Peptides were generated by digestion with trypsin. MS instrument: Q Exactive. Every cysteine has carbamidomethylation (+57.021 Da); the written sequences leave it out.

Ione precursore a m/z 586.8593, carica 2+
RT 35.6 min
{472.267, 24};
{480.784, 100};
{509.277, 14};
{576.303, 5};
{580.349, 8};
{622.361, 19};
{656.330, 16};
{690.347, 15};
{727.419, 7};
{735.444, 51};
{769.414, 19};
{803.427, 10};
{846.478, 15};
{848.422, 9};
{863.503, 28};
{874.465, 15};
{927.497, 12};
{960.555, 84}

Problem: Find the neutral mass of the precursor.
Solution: 1171.704 Da, which is the difference m/z − 1.00728 multiplied by 2.

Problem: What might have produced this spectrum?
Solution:
  IVPQLIQFSK	very strong

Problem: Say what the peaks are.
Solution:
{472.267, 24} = y8-NH3^2;
{480.784, 100} = y8^2;
{509.277, 14} = y4;
{576.303, 5} = none;
{580.349, 8} = internal PQLIQ;
{622.361, 19} = y5;
{656.330, 16} = none;
{690.347, 15} = none;
{727.419, 7} = internal PQLIQF;
{735.444, 51} = y6;
{769.414, 19} = none;
{803.427, 10} = none;
{846.478, 15} = y7-NH3;
{848.422, 9} = none;
{863.503, 28} = y7;
{874.465, 15} = none;
{927.497, 12} = none;
{960.555, 84} = y8
Likely co-fragmented peptide: KDSPLDIIAINDTGGVK (3+), giving y6 at 576.303, b6 at 656.330, y7 at 690.347, b7 at 769.414, y8 at 803.427, y9 at 874.465